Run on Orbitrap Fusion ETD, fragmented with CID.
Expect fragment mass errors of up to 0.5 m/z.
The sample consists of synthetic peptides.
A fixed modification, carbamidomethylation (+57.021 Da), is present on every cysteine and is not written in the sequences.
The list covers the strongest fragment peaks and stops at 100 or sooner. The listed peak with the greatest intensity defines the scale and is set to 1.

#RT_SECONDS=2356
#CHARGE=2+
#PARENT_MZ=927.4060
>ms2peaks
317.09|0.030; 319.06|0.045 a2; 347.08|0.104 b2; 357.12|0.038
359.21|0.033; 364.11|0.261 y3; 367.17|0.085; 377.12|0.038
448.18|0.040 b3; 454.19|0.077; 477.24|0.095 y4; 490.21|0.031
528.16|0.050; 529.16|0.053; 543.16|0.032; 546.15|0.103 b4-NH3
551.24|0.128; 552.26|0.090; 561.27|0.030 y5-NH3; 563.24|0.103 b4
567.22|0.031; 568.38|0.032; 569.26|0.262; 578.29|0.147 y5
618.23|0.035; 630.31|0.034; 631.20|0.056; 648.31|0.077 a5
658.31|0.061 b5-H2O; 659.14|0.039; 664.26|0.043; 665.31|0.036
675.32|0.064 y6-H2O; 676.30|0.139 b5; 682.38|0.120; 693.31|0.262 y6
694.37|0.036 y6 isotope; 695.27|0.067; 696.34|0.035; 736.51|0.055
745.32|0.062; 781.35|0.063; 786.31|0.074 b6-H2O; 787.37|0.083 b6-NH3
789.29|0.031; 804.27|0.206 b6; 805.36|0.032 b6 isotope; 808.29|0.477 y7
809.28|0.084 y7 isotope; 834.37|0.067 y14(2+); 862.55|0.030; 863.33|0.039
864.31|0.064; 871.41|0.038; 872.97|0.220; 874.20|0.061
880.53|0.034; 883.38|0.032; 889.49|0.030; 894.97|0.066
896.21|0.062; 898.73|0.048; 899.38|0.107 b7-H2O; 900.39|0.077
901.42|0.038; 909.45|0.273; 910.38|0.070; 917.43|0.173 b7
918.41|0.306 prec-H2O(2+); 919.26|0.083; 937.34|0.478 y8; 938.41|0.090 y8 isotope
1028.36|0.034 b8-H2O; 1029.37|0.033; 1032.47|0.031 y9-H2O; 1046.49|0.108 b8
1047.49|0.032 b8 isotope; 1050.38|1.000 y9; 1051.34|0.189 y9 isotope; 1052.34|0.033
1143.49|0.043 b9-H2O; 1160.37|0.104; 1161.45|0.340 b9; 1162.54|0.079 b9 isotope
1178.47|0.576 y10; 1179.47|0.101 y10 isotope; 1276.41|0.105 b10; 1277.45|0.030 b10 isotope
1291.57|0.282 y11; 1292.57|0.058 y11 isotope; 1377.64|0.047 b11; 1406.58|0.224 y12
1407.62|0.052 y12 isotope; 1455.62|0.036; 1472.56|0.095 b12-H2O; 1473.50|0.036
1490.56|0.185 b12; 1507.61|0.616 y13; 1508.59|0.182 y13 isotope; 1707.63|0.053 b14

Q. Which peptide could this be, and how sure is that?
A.
1. WCTDLQLEDDTIGCK	0.99

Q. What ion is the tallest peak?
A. Peak at m/z 1050.38, assigned y9: the last 9 residues (LEDDTIGCK), charge 1+.

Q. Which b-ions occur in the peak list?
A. b2, b3, b4, b5, b6, b7, b8, b9, b10, b11, b12 and b14.